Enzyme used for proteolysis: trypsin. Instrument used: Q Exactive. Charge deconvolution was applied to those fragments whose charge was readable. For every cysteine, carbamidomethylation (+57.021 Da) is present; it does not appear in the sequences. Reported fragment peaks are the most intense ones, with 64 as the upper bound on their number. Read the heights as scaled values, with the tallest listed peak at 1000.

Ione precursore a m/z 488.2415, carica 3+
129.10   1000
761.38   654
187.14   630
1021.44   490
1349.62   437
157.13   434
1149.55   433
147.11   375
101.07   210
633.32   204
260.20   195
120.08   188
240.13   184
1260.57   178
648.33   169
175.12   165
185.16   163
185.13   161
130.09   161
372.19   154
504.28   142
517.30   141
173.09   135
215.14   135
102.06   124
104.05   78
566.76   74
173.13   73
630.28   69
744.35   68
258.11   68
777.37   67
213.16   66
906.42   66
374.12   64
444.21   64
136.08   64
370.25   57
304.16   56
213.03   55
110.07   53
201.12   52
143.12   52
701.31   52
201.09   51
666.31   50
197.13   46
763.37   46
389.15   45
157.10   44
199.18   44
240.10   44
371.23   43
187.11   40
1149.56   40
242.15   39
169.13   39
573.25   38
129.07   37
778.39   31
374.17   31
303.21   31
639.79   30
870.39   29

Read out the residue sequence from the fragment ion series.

The neutral mass is 1461.703 Da for the 3+ precursor at m/z 488.2415.

y ions: C-terminus first, starting mass water plus a proton (19.018):
y1 147.11: +128.09 = K
y2 260.20: +113.09 = L/I
y4 517.30: +257.10 = perhaps A + W, or C(+57.02) + P, or E + Q (order unknown)
y5 648.33: +131.03 = M
y6 777.37: +129.04 = E
y7 906.42: +129.05 = E
y8 1021.44: +115.02 = D
y9 1149.55: +128.11 = K
y11 1349.62: +200.07 = perhaps A + E (order unknown)
Gap from the last y ion to MH+: 113.09 = L/I

These singly charged ions give only part of the sequence: L[200.07]KDEEM[257.10]LK. L stands for leucine or isoleucine, which have the same mass.

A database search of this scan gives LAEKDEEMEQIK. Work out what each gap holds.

200.07: AE, 200.080 by calculation
257.10: EQ, 257.101 by calculation
Its calculated mass is 1461.702 Da, and the precursor gives 1461.703.

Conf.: confident
Peak assignments: 129.10 [y1-H2O] | 1021.44 [y8] | 1349.62 [y11] | 157.13 [a2] | 1149.55 [y9] | 147.11 [y1] | 101.07 [Q immonium] | 260.20 [y2] | 1260.57 [y10-H2O] | 648.33 [y5] | 185.13 [b2] | 130.09 [y1-NH3] | 517.30 [y4] | 102.06 [E immonium] | 104.05 [M immonium] | 566.76 [y9-NH3(2+)] | 777.37 [y6] | 906.42 [y7] | 374.12 [int(DEE)] | 444.21 [int(AEKD)] | 370.25 [y3-H2O] | 666.31 [y11-H2O(2+)] | 389.15 [int(MEQ)] | 371.23 [y3-NH3] | 639.79 [y10(2+)]